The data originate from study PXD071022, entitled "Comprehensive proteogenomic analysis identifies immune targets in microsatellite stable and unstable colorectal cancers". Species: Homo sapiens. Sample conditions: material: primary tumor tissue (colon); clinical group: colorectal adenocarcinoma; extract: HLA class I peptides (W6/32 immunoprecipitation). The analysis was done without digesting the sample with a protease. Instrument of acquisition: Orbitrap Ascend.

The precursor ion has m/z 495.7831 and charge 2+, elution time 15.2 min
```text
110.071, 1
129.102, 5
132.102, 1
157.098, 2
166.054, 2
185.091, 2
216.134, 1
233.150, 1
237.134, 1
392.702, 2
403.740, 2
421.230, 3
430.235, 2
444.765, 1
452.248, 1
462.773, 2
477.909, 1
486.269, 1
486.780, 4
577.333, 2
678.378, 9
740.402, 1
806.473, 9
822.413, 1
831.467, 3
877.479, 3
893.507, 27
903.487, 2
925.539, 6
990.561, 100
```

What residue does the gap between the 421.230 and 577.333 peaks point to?
Observed 156.103, residue mass 156.101, matched to arginine (R).

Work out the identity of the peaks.
132.102 → y1
157.098 → a2
185.091 → b2
233.150 → y2
403.740 → y7 2+
421.230 → y4
430.235 → b8 2+
486.780 → parent-H2O 2+
577.333 → y5
678.378 → y6
740.402 → b7-H2O
806.473 → y7
893.507 → y8
990.561 → parent

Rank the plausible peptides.
1. PSKTRTSTL (99%)

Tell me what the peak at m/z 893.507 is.
m/z 893.507 corresponds to y8, i.e. the last 8 residues (SKTRTSTL), charge 1+.